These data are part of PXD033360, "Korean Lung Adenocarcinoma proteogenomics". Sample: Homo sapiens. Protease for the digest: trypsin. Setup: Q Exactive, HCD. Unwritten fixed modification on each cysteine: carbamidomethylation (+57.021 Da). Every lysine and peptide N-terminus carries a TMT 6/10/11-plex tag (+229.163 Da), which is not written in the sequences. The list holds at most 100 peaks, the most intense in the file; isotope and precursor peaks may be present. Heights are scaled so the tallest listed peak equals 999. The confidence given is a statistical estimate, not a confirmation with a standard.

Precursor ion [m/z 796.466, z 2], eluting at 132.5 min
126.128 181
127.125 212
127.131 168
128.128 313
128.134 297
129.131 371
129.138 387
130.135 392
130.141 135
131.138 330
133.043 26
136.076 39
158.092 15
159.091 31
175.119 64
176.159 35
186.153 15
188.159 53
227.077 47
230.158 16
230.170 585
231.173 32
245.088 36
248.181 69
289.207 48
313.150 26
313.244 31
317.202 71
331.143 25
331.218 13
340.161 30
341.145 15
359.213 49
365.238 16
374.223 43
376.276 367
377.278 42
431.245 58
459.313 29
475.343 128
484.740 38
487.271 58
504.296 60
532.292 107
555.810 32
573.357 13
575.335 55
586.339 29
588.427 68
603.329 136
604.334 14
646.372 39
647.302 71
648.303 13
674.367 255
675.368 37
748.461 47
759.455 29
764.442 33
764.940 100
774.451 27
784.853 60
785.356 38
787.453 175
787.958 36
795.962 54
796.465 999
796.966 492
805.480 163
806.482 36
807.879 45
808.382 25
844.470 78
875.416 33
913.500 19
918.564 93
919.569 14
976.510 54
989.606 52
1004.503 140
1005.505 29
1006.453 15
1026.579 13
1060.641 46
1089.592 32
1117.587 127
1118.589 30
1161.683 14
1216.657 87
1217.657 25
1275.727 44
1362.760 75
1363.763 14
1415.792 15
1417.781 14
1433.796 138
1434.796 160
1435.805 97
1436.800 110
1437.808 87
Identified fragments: 796.465 (prec++), 230.170 (tag ion), 796.966 (prec++ iso1), 130.135 (tag reporter), 129.138 (tag reporter), 129.131 (tag reporter), 376.276 (y1), 131.138 (tag reporter), 128.128 (tag reporter), 128.134 (tag reporter), 674.367 (b6), 127.125 (tag reporter), 126.128 (tag reporter), 787.453 (b7), 127.131 (tag reporter), 805.480 (y5), 1004.503 (b9), 603.329 (b5), 130.141 (tag reporter), 475.343 (y2), 1117.587 (b10), 532.292 (b4), 918.564 (y6), 1216.657 (b11), 844.470 (b8), 317.202 (b1), 588.427 (y3), 504.296 (a4), 431.245 (b3), 575.335 (a5), 976.510 (a9), 989.606 (y7), 289.207 (a1), 748.461 (y4), 1060.641 (y8), 1275.727 (y11), 374.223 (b2), 377.278 (y1 iso1), 646.372 (a6), 675.368 (b6 iso1), 806.482 (y5 iso1), 1089.592 (a10), 231.173 (tag ion iso1), 1118.589 (b10 iso1), 1005.505 (b9 iso1), 759.455 (a7), 133.043 (imm C(cam)), 1217.657 (b11 iso1), 331.143 (internal-LGC), 1161.683 (y9), 919.569 (y6 iso1), 604.334 (b5 iso1)
Putative peptide: SGGTAALGCLVK
How sure: 99%
Not ruled out: none
Modifications: only the fixed ones; Molecular formula: C63[13C]8H124N16[15N]2O20S; Calculated mass: 1590.9169 Da; Matched intensity: 79%; Cleavages seen: 11 of 11; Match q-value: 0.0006; Measured neutral mass: 1590.917 Da; Residues the ladder does not order: none